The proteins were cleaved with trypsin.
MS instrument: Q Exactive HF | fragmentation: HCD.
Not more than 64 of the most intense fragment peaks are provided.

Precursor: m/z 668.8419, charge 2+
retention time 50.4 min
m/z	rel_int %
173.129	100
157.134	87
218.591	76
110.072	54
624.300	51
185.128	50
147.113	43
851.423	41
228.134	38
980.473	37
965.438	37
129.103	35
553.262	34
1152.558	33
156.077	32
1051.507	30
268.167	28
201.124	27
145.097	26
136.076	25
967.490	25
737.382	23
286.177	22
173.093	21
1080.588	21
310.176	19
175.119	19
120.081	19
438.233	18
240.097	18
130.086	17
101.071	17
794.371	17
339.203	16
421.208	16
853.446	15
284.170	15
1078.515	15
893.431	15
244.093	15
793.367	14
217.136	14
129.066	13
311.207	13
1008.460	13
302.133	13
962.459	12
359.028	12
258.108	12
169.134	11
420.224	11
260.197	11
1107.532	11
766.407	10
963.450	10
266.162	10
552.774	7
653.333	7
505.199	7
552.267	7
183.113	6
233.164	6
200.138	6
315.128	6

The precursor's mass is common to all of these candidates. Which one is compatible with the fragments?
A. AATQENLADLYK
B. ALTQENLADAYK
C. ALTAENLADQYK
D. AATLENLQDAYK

C, namely ALTAENLADQYK. b and y ions matched in the spectrum: 2 for A, 6 for B, 12 for C and 6 for D.

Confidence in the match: 99%
Fragment assignments: 147.113: y1 | 310.176: y2 | 438.233: y3 | 553.262: y4 | 624.300: y5 | 737.382: y6 | 851.423: y7 | 980.473: y8 | 1051.507: y9 | 1152.558: y10 | 185.128: b2 | 286.177: b3 | 129.103: y1-H2O | 130.086: y1-NH3 | 420.224: y3-H2O | 421.208: y3-NH3 | 962.459: y8-H2O | 963.450: y8-NH3 | 268.167: b3-H2O | 339.203: b4-H2O | 766.407: b8-H2O | 157.134: a2 | 145.097: internal-TA-CO | 173.093: internal-TA | 200.138: internal-NL-CO | 228.134: internal-NL | 244.093: internal-EN | 302.133: internal-TAE | 315.128: internal-AEN | 101.071: imm(Q) | 136.076: imm(Y)